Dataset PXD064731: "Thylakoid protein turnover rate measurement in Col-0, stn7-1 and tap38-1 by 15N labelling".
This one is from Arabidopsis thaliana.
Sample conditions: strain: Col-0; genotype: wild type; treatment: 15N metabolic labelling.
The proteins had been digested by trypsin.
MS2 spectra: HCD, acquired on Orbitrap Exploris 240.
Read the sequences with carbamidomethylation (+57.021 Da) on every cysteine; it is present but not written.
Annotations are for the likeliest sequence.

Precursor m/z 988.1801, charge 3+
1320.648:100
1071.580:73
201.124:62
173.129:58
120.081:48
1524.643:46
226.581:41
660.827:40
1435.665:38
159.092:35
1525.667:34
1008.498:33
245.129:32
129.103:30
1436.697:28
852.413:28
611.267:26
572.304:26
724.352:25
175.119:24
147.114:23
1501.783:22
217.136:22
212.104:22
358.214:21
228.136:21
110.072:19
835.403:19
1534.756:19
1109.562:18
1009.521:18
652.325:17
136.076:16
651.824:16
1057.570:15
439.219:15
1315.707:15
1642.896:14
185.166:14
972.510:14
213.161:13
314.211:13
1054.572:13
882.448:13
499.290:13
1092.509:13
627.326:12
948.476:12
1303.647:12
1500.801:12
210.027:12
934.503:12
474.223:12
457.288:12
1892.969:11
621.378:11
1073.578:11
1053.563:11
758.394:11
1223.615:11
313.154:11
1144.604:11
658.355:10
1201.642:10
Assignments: 147.114: y1, 439.219: y3, 611.267: y5, 724.352: y6, 852.413: y7, 1008.498: y9, 1109.562: y10, 1320.648: y12, 660.827: y12 2+, 1435.665: y13, 1534.756: y14, 201.124: b2, 314.211: b3, 499.290: b5, 972.510: b10, 1071.580: b11, 1315.707: b13, 658.355: b13 2+, 1642.896: b16, 129.103: y1-H2O, 651.824: y12-H2O 2+, 1223.615: y23-H2O 2+, 1053.563: b11-H2O, 173.129: a2, 185.166: LV-CO internal, 212.104: PN internal, 213.161: LV internal, 217.136: PF-CO internal, 228.136: LN internal, 245.129: PF internal, 313.154: PNT internal, 358.214: PFL internal, 120.081: immonium F, 136.076: immonium Y, 652.325: y12-H2O 2+ 13C, 1054.572: b11-H2O 13C
First choice: SLLNASGSNKVPFLVDPNTGVQLGDYEK
Chance of being right: 99%
Modified residues: none | Formula: C131H208N34O44 | Calculated monoisotopic mass: 2961.5084 Da | Precursor mass error: +3.4 ppm